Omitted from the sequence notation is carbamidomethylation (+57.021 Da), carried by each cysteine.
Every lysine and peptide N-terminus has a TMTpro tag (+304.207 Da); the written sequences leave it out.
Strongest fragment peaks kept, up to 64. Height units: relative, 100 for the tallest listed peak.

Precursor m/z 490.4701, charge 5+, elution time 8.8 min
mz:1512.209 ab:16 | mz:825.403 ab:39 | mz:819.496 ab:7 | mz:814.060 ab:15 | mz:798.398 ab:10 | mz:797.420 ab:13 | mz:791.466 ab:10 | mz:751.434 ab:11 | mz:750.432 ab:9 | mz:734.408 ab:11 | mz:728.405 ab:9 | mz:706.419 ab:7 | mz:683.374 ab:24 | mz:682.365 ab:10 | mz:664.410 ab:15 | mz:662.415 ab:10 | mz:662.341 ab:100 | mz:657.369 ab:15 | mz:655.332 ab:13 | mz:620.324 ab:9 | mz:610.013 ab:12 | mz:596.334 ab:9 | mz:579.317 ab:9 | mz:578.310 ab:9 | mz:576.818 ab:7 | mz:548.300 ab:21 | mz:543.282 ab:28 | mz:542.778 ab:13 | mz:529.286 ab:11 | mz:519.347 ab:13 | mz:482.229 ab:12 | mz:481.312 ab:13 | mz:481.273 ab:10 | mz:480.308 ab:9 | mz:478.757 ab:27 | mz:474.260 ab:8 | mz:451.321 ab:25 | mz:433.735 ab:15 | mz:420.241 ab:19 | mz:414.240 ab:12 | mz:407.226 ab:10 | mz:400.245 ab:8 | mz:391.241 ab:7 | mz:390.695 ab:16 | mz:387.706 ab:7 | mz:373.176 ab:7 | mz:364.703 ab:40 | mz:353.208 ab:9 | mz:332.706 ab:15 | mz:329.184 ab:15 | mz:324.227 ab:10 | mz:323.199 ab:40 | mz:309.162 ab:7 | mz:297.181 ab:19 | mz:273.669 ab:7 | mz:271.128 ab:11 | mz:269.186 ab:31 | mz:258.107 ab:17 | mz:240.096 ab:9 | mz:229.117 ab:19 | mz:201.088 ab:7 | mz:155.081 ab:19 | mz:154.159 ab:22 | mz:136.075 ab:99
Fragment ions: [(451.321, "y(1)"), (657.369, "b(3)"), (329.184, "b(3)^2"), (728.405, "b(4)"), (364.703, "b(4)^2"), (414.240, "b(5)^2"), (478.757, "b(6)^2"), (543.282, "b(7)^2"), (662.415, "y(3)-H2O"), (791.466, "y(4)-H2O")]
Leading candidate: HSQAVEELAEQLEQTK
Certainty: 0.90
Modified residues: only the fixed ones
Formula: C93[13C]14H176N24[15N]4O36
Theoretical neutral mass: 2447.3153 Da
Mass error: -0.5 ppm
Bonds covered: 6 of 15
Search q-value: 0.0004
Species: Homo sapiens
Residues whose order the peaks leave open: H1-Q3, L8-T15

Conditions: Taxonomy: Homo sapiens. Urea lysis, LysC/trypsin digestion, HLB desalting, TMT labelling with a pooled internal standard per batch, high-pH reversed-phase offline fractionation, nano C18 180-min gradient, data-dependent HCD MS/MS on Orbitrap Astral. Sample conditions: run type: fraction series; material: spinal cord tissue; extract: high-pH reversed-phase peptide fraction; fraction: 60. Proteins were subjected to digestion with trypsin. Recorded with HCD fragmentation (instrument: Orbitrap Astral).